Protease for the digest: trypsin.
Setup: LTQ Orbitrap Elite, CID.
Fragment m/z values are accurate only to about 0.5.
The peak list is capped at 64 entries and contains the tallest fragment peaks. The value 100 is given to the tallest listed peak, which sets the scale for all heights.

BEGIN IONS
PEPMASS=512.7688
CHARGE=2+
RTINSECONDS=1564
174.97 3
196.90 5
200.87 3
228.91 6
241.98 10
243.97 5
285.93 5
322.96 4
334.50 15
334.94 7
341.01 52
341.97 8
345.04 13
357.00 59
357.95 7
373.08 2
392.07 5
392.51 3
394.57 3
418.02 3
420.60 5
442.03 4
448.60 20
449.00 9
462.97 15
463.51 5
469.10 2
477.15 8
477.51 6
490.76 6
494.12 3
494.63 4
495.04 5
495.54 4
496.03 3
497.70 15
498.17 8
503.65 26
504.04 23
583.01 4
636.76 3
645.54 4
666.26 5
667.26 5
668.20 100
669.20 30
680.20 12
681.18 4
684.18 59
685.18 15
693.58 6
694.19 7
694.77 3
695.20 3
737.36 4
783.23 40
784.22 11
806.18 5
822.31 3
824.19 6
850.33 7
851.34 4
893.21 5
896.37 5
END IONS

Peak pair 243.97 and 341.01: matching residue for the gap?
Between the peaks lies a gap of 97.04, matching proline (P), for which the residue mass is 97.05.

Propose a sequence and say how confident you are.
AGLDPETPPK
Confidence: 0.99
Runners-up: none close

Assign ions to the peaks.
241.98 (b3+), 243.97 (y2+), 334.50 (y6++), 341.01 (y3+), 357.00 (b4+), 357.95 (b4+ isotope), 392.07 (y7++), 442.03 (y4+), 448.60 (y8++), 477.15 (y9++), 503.65 (prec-H2O++), 666.26 (b7-H2O+), 668.20 (y6+), 669.20 (y6+ isotope), 684.18 (b7+), 685.18 (b7+ isotope), 783.23 (y7+), 784.22 (y7+ isotope), 850.33 (a9+), 896.37 (y8+)